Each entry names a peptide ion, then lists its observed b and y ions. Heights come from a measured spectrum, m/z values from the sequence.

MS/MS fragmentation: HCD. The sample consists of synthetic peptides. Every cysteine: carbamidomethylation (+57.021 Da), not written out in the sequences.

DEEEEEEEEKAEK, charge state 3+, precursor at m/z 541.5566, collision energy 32
147.113 30 y1
245.077 100 b2
276.155 11 y2
302.669 4 y5++
347.193 26 y3
367.190 4 y6++
374.119 15 b3
431.711 11 y7++
475.287 22 y4
496.233 26 y8++
503.162 4 b4
560.754 43 y9++
604.330 24 y5
625.275 54 y10++
689.796 85 y11++
733.373 30 y6
754.318 4 y12++
862.415 35 y7
991.458 26 y8
1120.500 19 y9

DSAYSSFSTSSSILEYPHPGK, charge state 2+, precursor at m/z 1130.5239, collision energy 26
147.113 6 y1
204.134 6 y2
274.103 26 b3
301.187 100 y3
437.167 22 b4
438.246 13 y4
524.199 19 b5
535.299 100 y5
611.231 11 b6
698.362 100 y6
758.299 17 b7
827.405 46 y7
845.331 15 b8
868.928 13 y16++
912.444 35 y17++
940.489 80 y8
993.976 28 y18++
1029.494 17 y19++
1053.573 22 y9
1073.010 20 y20++
1120.443 6 b11
1140.605 35 y10
1227.637 39 y11
1314.669 50 y12
1415.717 39 y13
1433.643 6 b14
1502.749 43 y14
1562.686 6 b15
1649.817 11 y15
1736.849 7 y16
1823.881 4 y17
1959.861 4 b18

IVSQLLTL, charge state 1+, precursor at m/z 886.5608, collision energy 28
213.160 20 b2
233.150 9 y2
300.192 11 b3
428.250 69 b4
541.334 100 b5
654.419 32 b6
755.466 17 b7

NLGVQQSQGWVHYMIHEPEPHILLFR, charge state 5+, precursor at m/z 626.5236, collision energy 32
175.119 14 y1
228.134 81 b2
285.156 51 b3
322.187 5 y2
384.224 8 b4
399.753 19 y6++
435.271 17 y3
448.279 100 y7++
463.254 3 y11+++
512.283 3 b5
544.629 2 y13+++
548.355 44 y4
561.327 43 y9++
598.984 5 y14+++
625.848 2 y10++
640.341 4 b6
644.670 22 y15+++
661.440 39 y5
677.693 9 y16+++
694.378 18 y11++
702.339 1 b18+++
739.719 2 y17+++
749.365 4 b13++
750.920 5 y12++
758.726 20 y18+++
801.412 5 y19+++
816.440 10 y13++
823.390 2 b21+++
830.423 22 y20+++
873.109 4 y21+++
895.551 38 y7
897.972 12 y14++
966.501 16 y15++
1004.478 2 b17++
1016.035 9 y16++
1109.075 3 y17++
1121.647 57 y9
1137.586 5 y18++
1245.131 2 y20++
1250.689 10 y10
1387.748 3 y11

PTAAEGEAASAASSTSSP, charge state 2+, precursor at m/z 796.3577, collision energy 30
116.071 100 y1
199.108 9 b2
203.103 82 y2
270.145 10 b3
341.182 17 b4
470.225 49 b5
656.289 31 b7
727.326 28 b8
798.363 37 b9
885.395 31 b10
956.432 21 b11
1027.469 27 b12
1114.501 18 b13

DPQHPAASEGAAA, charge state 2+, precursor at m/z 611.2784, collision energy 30
161.092 59 y2
232.129 3 y3
289.151 4 y4
402.685 5 b8++
467.207 9 b9++
478.204 18 b4
495.717 100 b10++
531.236 61 b11++
566.755 22 b12++
646.294 5 b6
717.331 13 b7
744.352 2 y9
804.363 7 b8
933.406 9 b9
990.428 44 b10
1061.465 62 b11

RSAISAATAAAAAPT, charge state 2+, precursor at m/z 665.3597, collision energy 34
217.118 100 y2
288.155 7 y3
329.188 2 b7++
379.711 8 b8++
415.230 30 b9++
428.262 2 b4
450.749 43 b10++
486.267 12 b11++
586.331 2 b6
657.368 4 b7
758.416 5 b8
829.453 8 b9
900.490 9 b10
971.527 7 b11
1042.564 16 b12
1113.601 41 b13

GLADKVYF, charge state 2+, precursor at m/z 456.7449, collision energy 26
166.086 36 y1
171.113 45 b2
242.150 6 b3
329.150 12 y2
357.177 2 b4
371.692 3 y6++
428.234 4 y7++
485.272 4 b5
556.313 6 y4
584.340 19 b6
671.340 22 y5
742.377 100 y6
747.404 26 b7

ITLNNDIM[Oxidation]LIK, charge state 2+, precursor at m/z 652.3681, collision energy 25
147.113 42 y1
215.139 79 b2
260.197 15 y2
328.223 2 b3
373.281 14 y3
442.266 9 b4
488.760 12 y8++
520.316 17 y4
545.302 70 y9++
556.309 4 b5
595.826 41 y10++
633.400 19 y5
671.336 4 b6
748.427 19 y6
784.420 2 b7
862.470 45 y7
931.455 4 b8
976.513 100 y8
1044.539 7 b9
1089.597 79 y9
1157.623 5 b10
1190.645 24 y10

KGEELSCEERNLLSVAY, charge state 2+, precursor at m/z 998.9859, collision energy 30
182.081 10 y1
186.124 4 b2
253.118 19 y2
315.166 9 b3
352.187 3 y3
439.219 3 y4
444.209 11 b4
557.293 17 b5
609.775 2 b10++
644.325 8 b6
666.796 14 b11++
723.338 42 b12++
779.880 76 b13++
804.356 3 b7
823.396 100 b14++
841.906 1 y14++
872.930 74 b15++
908.449 97 b16++
933.398 7 b8
935.531 7 y8
1062.441 4 b9
1064.573 6 y9
1193.616 4 y10
1218.542 2 b10
1353.647 4 y11
1440.679 6 y12
1445.669 1 b12

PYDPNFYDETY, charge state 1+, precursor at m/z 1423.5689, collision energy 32
261.123 10 b2
376.150 100 b3
473.203 7 b4
587.246 28 b5
734.314 56 b6
897.378 25 b7
1012.405 20 b8
1048.426 35 y8
1141.447 11 b9

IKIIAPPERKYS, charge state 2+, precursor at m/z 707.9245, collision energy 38
242.186 43 b2
355.270 40 b3
390.206 2 y6++
397.208 2 y3
438.732 12 y7++
468.354 3 b4
474.251 1 y8++
539.392 3 b5
553.309 10 y4
651.382 1 y11++
682.352 2 y5
779.405 14 y6
876.457 100 y7
947.495 55 y8
1060.579 51 y9
1173.663 32 y10

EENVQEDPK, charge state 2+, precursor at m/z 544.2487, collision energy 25
244.166 71 y2
259.092 26 b2
359.193 8 y3
373.135 6 b3
415.206 21 y7++
472.204 6 b4
488.235 33 y4
616.294 100 y5
715.362 8 y6
829.405 40 y7
844.332 8 b7

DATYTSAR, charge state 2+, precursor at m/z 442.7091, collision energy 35
175.119 55 y1
187.071 32 b2
246.156 5 y2
288.119 10 b3
333.188 24 y3
434.236 100 y4
597.299 67 y5
698.347 44 y6